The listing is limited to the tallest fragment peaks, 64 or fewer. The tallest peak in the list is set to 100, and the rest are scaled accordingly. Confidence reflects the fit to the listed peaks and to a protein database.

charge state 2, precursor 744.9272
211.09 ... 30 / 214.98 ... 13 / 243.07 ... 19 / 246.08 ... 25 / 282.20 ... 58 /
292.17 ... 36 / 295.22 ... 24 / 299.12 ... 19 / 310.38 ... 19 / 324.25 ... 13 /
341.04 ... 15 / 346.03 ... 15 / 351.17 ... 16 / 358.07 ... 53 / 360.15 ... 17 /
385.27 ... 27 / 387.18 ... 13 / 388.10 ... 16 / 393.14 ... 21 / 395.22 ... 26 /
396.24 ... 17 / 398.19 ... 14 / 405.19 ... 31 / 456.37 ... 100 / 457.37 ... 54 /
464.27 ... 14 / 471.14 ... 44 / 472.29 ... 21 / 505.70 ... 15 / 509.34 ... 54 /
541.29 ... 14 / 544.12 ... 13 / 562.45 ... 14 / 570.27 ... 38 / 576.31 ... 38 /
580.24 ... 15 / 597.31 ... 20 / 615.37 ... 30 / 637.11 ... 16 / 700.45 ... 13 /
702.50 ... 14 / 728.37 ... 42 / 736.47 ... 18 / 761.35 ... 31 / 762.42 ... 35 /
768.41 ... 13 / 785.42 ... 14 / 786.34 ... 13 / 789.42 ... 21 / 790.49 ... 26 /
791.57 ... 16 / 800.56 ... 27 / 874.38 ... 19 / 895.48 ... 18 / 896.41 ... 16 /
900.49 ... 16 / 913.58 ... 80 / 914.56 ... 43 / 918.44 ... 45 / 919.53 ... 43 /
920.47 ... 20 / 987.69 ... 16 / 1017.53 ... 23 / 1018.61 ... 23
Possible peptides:
- QYIPLLGQPIALY - 99%
Mods: none
Mass error: +0.7 ppm
Intensity explained: 30%
Cleavages seen: 8 of 12
Neutral mass: 1487.840 Da
Specificity: one end was not made by the enzyme
Order not fixed by the main ion series: Q1-Y2, P9-A11, L12-Y13
Explained peaks:
211.09 ... 30 <?> / 214.98 ... 13 <?> / 243.07 ... 19 <?> / 246.08 ... 25 <?> / 282.20 ... 58 <?> /
292.17 ... 36 <b2> / 295.22 ... 24 <y2> / 299.12 ... 19 <?> / 310.38 ... 19 <?> / 324.25 ... 13 <?> /
341.04 ... 15 <?> / 346.03 ... 15 <?> / 351.17 ... 16 <?> / 358.07 ... 53 <?> / 360.15 ... 17 <?> /
385.27 ... 27 <?> / 387.18 ... 13 <b3-H2O> / 388.10 ... 16 <b3-NH3> / 393.14 ... 21 <?> / 395.22 ... 26 <?> /
396.24 ... 17 <?> / 398.19 ... 14 <?> / 405.19 ... 31 <b3> / 456.37 ... 100 <?> / 457.37 ... 54 <?> /
464.27 ... 14 <?> / 471.14 ... 44 <?> / 472.29 ... 21 <?> / 505.70 ... 15 <?> / 509.34 ... 54 <?> /
541.29 ... 14 <?> / 544.12 ... 13 <?> / 562.45 ... 14 <?> / 570.27 ... 38 <?> / 576.31 ... 38 <y5> /
580.24 ... 15 <?> / 597.31 ... 20 <b5-H2O> / 615.37 ... 30 <b5> / 637.11 ... 16 <?> / 700.45 ... 13 <a6> /
702.50 ... 14 <?> / 728.37 ... 42 <b6> / 736.47 ... 18 <?> / 761.35 ... 31 <y7> / 762.42 ... 35 <?> /
768.41 ... 13 <b7-NH3> / 785.42 ... 14 <b7> / 786.34 ... 13 <?> / 789.42 ... 21 <?> / 790.49 ... 26 <?> /
791.57 ... 16 <?> / 800.56 ... 27 <?> / 874.38 ... 19 <y8> / 895.48 ... 18 <b8-H2O> / 896.41 ... 16 <?> /
900.49 ... 16 <?> / 913.58 ... 80 <b8> / 914.56 ... 43 <b8 isotope> / 918.44 ... 45 <?> / 919.53 ... 43 <?> /
920.47 ... 20 <?> / 987.69 ... 16 <y9> / 1017.53 ... 23 <?> / 1018.61 ... 23 <?>

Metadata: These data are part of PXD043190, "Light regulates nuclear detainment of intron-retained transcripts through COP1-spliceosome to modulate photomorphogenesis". The sample was obtained from Arabidopsis thaliana. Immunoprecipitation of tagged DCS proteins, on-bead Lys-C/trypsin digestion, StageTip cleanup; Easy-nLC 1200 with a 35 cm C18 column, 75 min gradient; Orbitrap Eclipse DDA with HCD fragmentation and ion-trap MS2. The sample: genotype: DCS5 overexpression (YFP tag); treatment: immunoprecipitation bait DCS5 (YFP tag). Proteolytic enzyme: trypsin. Fragmentation technique: HCD. Low-resolution MS/MS; allow 0.5 m/z on fragment masses.